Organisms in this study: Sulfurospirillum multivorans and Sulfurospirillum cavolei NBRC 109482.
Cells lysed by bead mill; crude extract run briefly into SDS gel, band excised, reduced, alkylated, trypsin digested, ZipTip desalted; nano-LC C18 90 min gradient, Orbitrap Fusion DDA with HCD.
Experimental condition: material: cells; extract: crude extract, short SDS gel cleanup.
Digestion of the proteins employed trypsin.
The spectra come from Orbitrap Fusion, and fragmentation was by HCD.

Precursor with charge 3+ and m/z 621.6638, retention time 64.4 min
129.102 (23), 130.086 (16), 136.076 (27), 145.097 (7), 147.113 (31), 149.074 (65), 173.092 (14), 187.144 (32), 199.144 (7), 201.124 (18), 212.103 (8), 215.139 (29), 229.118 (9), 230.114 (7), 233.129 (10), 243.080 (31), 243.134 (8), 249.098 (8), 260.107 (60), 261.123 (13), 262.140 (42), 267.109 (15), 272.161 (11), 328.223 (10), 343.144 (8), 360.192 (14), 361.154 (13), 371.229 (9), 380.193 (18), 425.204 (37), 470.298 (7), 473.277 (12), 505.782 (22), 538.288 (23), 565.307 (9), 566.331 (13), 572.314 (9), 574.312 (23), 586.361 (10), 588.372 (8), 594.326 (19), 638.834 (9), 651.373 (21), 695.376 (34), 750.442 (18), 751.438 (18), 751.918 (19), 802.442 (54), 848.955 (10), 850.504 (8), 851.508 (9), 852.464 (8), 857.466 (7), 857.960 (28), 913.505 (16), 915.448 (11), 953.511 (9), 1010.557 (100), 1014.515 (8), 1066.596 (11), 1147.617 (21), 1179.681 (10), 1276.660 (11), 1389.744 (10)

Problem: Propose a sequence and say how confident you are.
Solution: MQTILEHPYVLLYDK
Confidence in the match: confident

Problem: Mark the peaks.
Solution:
y1-H2O 129.102
y1-NH3 130.086
Y immonium 136.076
y1 147.113
int TI-CO 187.144
int QT-H2O 212.103
int TI 215.139
int QT 230.114
int PY-CO 233.129
b2-NH3 243.080
int LE 243.134
int EH-H2O 249.098
b2 260.107
int PY 261.123
y2 262.140
int EH 267.109
int TIL 328.223
b3-H2O 343.144
int PYV 360.192
b3 361.154
int LEH 380.193
y3 425.204
int PYVL 473.277
y8^2 505.782
y4 538.288
y9-H2O^2 565.307
y9^2 574.312
int PYVLL 586.361
y10^2 638.834
y5 651.373
y11^2 695.376
y6 750.442
y12^2 751.918
y13^2 802.442
y14-H2O^2 857.466
y14-NH3^2 857.960
y7 913.505
y8 1010.557
y9 1147.617
y10 1276.660
y11 1389.744
Probably co-isolated: TAVVVVDQAQVYSLGLAK, charge 3, m/z 621.02; its peaks: b2 173.092, b3 272.161, b4 371.229, b5 470.298, y6 588.372, y7 751.438, y8 850.504